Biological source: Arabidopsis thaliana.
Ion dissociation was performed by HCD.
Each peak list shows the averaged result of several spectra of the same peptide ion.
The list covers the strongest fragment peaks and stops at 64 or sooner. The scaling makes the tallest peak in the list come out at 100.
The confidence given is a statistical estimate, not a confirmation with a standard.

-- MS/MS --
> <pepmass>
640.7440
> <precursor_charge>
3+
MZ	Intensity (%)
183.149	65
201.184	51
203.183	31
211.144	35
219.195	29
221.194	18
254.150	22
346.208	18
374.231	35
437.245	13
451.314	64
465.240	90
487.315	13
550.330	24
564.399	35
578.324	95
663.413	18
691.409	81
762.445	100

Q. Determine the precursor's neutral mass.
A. It comes to 1919.210 Da, via (m/z − 1.00728) × 3.

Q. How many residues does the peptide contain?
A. 12 residues in total.

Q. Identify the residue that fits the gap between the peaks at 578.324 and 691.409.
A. It works out to 113.085, which fits leucine or isoleucine (L/I) (residue mass 113.084).

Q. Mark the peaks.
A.
- y(1), 451.314
- y(2), 564.399
- b(1), 465.240
- b(2), 578.324
- b(3), 691.409
- b(4), 762.445
- a(1), 437.245
- a(2), 550.330
- a(3), 663.413
- PL-CO internal, 183.149
- PL internal, 211.144

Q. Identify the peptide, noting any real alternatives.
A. [iTRAQ8plex]-C[Carbamidomethyl]LLAPLLGTLIK[iTRAQ8plex], 0.99

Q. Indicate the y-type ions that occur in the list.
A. y1 and y2.

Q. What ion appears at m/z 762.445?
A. m/z 762.445 = b(4); the first 4 residues (CLLA), charge 1+.

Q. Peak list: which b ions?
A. b1, b2, b3 and b4.

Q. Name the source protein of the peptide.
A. EP1-like glycoprotein 1 (At1g78820, Q9ZVA1), residues 432 to 443 (shared; other genes: 1).